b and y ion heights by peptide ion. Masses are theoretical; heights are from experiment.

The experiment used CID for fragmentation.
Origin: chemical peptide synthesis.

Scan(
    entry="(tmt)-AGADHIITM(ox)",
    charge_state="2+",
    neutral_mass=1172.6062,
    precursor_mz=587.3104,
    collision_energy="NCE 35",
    mz=[166.053,267.101,341.180,380.185,397.722,429.266,454.264,493.269,504.787,544.293,630.328,681.352,794.436,873.413,907.520,1008.568],
    y=[0.02,0.51,0.41,0.22,0.72,0.01,0.67,0.07,0.67,0.16,0.04,0.32,0.71,0.01,1.00,0.04],
    label=["y1","y2","b5^2","y3","b6^2","b3","b7^2","y4","b8^2","b4","y5","b5","b6","y8","b7","b8"]
)

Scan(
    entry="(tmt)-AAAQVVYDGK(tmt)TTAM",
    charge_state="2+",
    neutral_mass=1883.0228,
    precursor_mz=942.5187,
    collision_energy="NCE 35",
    mz=[301.207,372.244,443.282,558.284,571.340,657.352,670.409,721.382,731.427,756.900,769.477,780.449,781.951,792.419,832.475,837.470,867.993,932.540,952.497,1047.567,1104.589,1115.560,1214.629,1313.697,1441.756,1461.847,1512.793,1583.830],
    y=[0.10,0.13,0.40,0.02,0.40,0.01,0.43,0.02,0.27,0.06,0.41,0.05,0.16,0.04,0.32,1.00,0.75,0.07,0.13,0.78,0.03,0.36,0.40,0.22,0.08,0.01,0.08,0.07],
    label=["b1","b2","b3","y8^2","b4","y10^2","b5","y11^2","b10^2","y12^2","b6","y5","b11^2","y13^2","b12^2","y6","b13^2","b7","y7","b8","b9","y8","y9","y10","y11","b10","y12","y13"]
)

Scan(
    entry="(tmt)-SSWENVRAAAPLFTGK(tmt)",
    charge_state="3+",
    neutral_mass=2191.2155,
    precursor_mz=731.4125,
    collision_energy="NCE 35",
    mz=[317.202,376.276,404.234,433.297,446.279,517.316,534.345,544.788,580.307,590.314,615.825,630.885,651.344,680.419,681.413,699.870,719.356,737.441,756.412,794.497,801.962,829.946,833.399,880.470,891.550,895.002,908.981,932.468,938.518,962.587,1033.624,1088.569,1104.661,1230.643,1301.680],
    y=[0.09,0.24,0.12,0.38,0.09,0.03,0.53,0.29,0.06,0.15,0.32,0.15,0.50,0.15,0.68,0.29,0.29,0.59,0.38,0.15,0.21,0.41,0.29,0.24,1.00,0.15,0.09,0.18,0.47,0.18,0.15,0.03,0.21,0.06,0.15],
    label=["b1","y1","b2","y2","y6^2","y8^2","y3","b7^2","b8^2","b3","b9^2","y10^2","b10^2","y11^2","y4","b11^2","b4","y12^2","b12^2","y5","y13^2","b13^2","b5","b14^2","y6","y14^2","b15^2","b6","y15^2","y7","y8","b7","y9","b9","b10"]
)

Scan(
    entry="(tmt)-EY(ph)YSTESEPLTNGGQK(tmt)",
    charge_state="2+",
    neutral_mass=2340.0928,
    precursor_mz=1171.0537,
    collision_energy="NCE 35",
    mz=[359.213,376.276,504.334,522.306,561.356,586.827,602.242,618.377,732.420,765.306,833.468,852.338,870.436,946.552,953.385,1043.605,1082.428,1259.679,1298.503,1388.722,1395.555,1489.770,1508.640,1576.802,1609.687,1723.730,1739.865,1780.752,1837.773,1965.832],
    y=[0.04,0.10,0.04,0.03,0.05,0.01,0.06,0.22,0.12,0.09,0.22,0.05,0.02,0.03,0.02,1.00,0.27,0.27,0.40,0.07,0.02,0.06,0.10,0.07,0.01,0.06,0.04,0.02,0.02,0.05],
    label=["b1","y1","y2","y8^2","y3","y9^2","b2","y4","y5","b3","y6","b4","y14^2","y7","b5","y8","b6","y10","b8","y11","b9","y12","b10","y13","b11","b12","y14","b13","b14","b15"]
)